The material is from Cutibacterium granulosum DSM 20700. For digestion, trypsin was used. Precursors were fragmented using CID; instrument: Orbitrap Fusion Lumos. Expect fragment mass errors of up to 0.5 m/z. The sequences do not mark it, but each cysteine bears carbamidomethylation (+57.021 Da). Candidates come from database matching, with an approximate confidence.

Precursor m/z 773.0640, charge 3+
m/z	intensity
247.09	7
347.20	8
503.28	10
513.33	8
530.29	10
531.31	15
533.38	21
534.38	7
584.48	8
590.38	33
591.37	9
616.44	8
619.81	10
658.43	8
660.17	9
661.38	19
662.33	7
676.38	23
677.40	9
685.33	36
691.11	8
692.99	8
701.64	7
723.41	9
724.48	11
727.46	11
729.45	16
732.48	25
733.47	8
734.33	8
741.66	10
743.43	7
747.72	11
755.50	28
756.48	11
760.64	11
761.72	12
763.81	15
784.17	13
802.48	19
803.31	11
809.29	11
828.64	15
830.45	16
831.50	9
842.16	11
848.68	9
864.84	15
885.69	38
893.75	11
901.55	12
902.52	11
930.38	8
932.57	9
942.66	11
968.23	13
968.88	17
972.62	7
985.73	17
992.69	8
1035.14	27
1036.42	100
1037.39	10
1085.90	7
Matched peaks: 1036.42 (y20 2+), 885.69 (y17 2+), 685.33 (y13 2+), 802.48 (y8), 985.73 (y19 2+), 842.16 (y16 2+), 727.46 (y7-H2O), 803.31 (y8 iso1), 619.81 (y12 2+), 503.28 (y5), 530.29 (b5-H2O), 616.44 (y6), 930.38 (b9-H2O), 584.48 (y11 2+), 692.99 (b13-H2O 2+), 972.62 (b18 2+), 247.09 (b2), 1085.90 (b21 2+)
Proposed peptide: VFTSLSEAIMAHDLGELEVGAK - 0.99
Modifications: none
Elemental formula: C102H165N25O34S
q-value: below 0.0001
Source protein: DNA-directed RNA polymerase subunit beta' (rpoC, A0A9X5LVD1)
Position in protein: 601-622
Organism: Cutibacterium granulosum
Order not fixed by the main ion series: V1-F2, S4-L5, E7-I9, H12-L14, G15-E16, V19-A21